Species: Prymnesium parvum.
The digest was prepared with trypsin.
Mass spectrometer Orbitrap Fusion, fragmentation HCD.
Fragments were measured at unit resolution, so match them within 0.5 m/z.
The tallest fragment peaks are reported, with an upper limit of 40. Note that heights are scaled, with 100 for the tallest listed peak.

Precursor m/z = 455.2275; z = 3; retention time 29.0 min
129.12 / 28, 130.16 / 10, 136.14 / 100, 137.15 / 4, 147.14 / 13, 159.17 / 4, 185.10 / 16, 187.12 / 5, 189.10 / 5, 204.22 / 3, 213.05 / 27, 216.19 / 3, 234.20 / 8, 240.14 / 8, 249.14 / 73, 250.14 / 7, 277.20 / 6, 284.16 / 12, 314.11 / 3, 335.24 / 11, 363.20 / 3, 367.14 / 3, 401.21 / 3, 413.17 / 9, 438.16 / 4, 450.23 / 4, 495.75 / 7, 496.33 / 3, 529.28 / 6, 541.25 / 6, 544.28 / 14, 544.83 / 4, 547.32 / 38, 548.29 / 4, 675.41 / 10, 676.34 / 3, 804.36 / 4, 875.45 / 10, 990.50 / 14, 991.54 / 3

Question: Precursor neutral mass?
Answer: The value is 1362.661 Da, the product of (m/z − 1.00728) and 3.

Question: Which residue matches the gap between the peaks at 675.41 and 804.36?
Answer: They sit 128.95 apart, and that matches glutamate (E) (residue mass 129.04).

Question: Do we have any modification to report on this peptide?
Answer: No reportable modification.

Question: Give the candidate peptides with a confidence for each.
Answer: YIPDAEKPDTSK
Estimated probability: 99%

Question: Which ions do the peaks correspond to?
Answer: {"136.14": "imm(Y)", "249.14": "a2", "547.32": "y5", "129.12": "y1-H2O", "990.50": "y9", "544.28": "y10++", "147.14": "y1", "335.24": "y3", "875.45": "y8", "675.41": "y6", "234.20": "y2", "495.75": "y9++", "277.20": "b2", "529.28": "y5-H2O", "548.29": "y5 13C", "450.23": "y4", "804.36": "y7", "991.54": "y9 13C", "676.34": "y6 13C", "216.19": "y2-H2O"}

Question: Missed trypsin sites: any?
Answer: Zero.

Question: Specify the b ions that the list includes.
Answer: b2.

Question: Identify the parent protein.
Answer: L-type lectin-like domain-containing protein (AB1Y20_006791, A0AB34J1P1), residues 180 to 191.